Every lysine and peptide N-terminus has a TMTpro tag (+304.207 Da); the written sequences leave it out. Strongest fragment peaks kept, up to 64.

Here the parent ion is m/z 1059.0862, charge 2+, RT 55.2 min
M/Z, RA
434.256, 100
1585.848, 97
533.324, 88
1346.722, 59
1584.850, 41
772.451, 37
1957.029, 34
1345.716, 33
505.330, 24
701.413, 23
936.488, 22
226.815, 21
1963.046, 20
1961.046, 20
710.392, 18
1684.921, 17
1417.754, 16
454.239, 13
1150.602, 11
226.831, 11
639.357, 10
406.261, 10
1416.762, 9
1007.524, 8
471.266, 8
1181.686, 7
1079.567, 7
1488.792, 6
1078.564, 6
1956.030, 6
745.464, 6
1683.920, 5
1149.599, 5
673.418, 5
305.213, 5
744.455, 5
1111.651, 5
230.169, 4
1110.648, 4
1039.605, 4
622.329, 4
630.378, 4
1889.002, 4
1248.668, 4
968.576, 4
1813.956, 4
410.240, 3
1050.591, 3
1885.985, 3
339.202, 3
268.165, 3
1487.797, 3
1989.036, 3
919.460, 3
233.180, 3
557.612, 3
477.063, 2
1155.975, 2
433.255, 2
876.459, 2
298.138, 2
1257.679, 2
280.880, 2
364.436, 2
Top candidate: EVPAAPVAAAPEAPAPQAR
Chance of being right: 99%
Modifications: only the fixed ones; Chemical formula: C88[13C]7H154N24[15N]2O28; Mass error: -1.1 ppm; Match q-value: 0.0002; Neutral mass: 2116.158 Da
Fragment matches:
y4: 471.266
y6 +PA: 639.357
y7 +A: 710.392
y9 +PE: 936.488
y10 +A: 1007.524
y11 +A: 1078.564
y12 +A: 1149.599
y13 +V: 1248.668
y14 +P: 1345.716
y15 +A: 1416.762
y16 +A: 1487.797
y17 +P: 1584.850
y18 +V: 1683.920
b1 +E: 434.256
b2 +V: 533.324
b3 +P: 630.378
b4 +A: 701.413
b5 +A: 772.451
b7 +PV: 968.576
b8 +A: 1039.605
b9 +A: 1110.648
b10 +A: 1181.686
y4-NH3: 454.239
y6-NH3: 622.329
y9-NH3: 919.460
a1: 406.261
a2: 505.330
a4: 673.418
a5: 744.455
int(VPA): 268.165
int(APE): 298.138
int(VPAA): 339.202
int(PVAAA): 410.240
intact tag: 305.213
y11 13C: 1079.567
b9 13C: 1111.651

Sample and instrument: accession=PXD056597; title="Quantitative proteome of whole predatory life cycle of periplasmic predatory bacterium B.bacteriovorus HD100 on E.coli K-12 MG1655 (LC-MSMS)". The specimen is from Bdellovibrio bacteriovorus HD100. The sample: strain: HD100 and K-12 MG1655; material: cell pellet; genotype: wild type; medium: Ca/HEPES buffer. The enzyme used for digestion was trypsin. Instrument: Orbitrap Fusion Lumos.